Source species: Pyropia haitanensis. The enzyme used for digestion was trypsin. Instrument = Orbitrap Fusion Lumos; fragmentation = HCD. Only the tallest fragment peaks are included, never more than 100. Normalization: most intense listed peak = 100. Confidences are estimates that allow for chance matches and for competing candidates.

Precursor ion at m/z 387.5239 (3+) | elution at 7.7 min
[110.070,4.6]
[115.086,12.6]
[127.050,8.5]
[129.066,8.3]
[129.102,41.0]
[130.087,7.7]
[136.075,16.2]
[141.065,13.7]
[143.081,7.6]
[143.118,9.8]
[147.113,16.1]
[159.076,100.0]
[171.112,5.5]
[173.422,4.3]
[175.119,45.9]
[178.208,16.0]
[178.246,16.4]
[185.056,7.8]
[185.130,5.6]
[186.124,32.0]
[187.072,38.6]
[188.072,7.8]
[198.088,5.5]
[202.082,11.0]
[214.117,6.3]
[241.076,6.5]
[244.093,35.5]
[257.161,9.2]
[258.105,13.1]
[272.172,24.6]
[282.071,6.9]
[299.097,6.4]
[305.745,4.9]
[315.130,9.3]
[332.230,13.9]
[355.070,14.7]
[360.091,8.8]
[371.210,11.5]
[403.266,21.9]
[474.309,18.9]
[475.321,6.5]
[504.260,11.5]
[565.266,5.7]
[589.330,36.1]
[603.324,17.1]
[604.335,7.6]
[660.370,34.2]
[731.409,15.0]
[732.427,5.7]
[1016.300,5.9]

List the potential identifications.
#1 DAAGDAADAAGKK [0.99]

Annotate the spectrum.
ion	m/z
y1	147.113
y3	332.230
y4	403.266
y5	474.309
y6	589.330
y7	660.370
y8	731.409
b2	187.072
b3	258.105
b4	315.130
y1-H2O	129.102
y1-NH3	130.087
a2	159.076
internal-AA-CO	115.086
internal-AG	129.066
internal-AA	143.081
internal-GK	186.124
internal-AGD	244.093
internal-AGK	257.161

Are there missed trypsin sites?
The enzyme failed to cut after K12, giving a count of 1.

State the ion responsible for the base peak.
Ion a2 is the peak at m/z 159.076: the first 2 residues (DA), charge 1+, minus CO.

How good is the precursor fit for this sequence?
The computed m/z is 387.5229; the error is therefore +2.5 ppm.